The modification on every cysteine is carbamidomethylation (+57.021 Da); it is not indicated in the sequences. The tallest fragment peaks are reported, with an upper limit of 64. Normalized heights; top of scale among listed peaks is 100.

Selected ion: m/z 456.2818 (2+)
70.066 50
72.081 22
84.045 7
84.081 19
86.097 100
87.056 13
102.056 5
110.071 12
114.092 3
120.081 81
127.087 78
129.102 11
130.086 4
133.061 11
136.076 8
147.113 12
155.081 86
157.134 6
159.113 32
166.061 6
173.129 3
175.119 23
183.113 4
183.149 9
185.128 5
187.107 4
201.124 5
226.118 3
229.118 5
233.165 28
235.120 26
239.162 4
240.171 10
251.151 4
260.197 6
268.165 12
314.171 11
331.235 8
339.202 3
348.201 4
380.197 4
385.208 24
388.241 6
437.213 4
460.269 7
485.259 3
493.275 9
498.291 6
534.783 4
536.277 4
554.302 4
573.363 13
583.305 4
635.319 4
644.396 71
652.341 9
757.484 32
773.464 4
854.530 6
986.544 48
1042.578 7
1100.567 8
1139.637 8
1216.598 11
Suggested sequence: GPIAIEAIK [0.99]
PTMs: none | Chemical formula: C42H74N10O12 | Calculated monoisotopic mass: 910.5488 Da | Mass error: +0.3 ppm | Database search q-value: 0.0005 | Precursor neutral mass: 910.549 Da
Fragment ions:
70.066 50 P immonium
72.081 22 ?
84.045 7 E-H2O immonium
84.081 19 K-NH3 immonium
86.097 100 L/I immonium
87.056 13 ?
102.056 5 E immonium
110.071 12 ?
114.092 3 ?
120.081 81 ?
127.087 78 a2
129.102 11 y1-H2O
130.086 4 y1-NH3
133.061 11 ?
136.076 8 ?
147.113 12 y1
155.081 86 b2
157.134 6 int. IA-CO
159.113 32 ?
166.061 6 ?
173.129 3 ?
175.119 23 ?
183.113 4 ?
183.149 9 ?
185.128 5 int. IA
187.107 4 ?
201.124 5 ?
226.118 3 ?
229.118 5 ?
233.165 28 ?
235.120 26 ?
239.162 4 ?
240.171 10 a3
251.151 4 ?
260.197 6 y2
268.165 12 b3
314.171 11 int. AIE
331.235 8 y3
339.202 3 b4
348.201 4 ?
380.197 4 ?
385.208 24 int. AIEA
388.241 6 ?
437.213 4 ?
460.269 7 y4
485.259 3 ?
493.275 9 ?
498.291 6 ?
534.783 4 ?
536.277 4 ?
554.302 4 ?
573.363 13 y5
583.305 4 ?
635.319 4 ?
644.396 71 y6
652.341 9 ?
757.484 32 y7
773.464 4 ?
854.530 6 y8
986.544 48 ?
1042.578 7 ?
1100.567 8 ?
1139.637 8 ?
1216.598 11 ?

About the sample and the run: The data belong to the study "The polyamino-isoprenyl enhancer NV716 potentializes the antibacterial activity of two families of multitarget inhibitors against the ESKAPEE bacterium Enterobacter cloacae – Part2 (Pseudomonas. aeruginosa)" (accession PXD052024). The sample material stems from Pseudomonas aeruginosa BWHPSA046. Sample details: strain: PAO1; material: total cell lysate; extract: streptavidin enrichment of desthiobiotin-clicked proteins. Cleavage enzyme: trypsin. Mass spectrometer: Q Exactive Plus. Processing: isotope clusters collapsed and converted to charge 1; other peaks left as measured.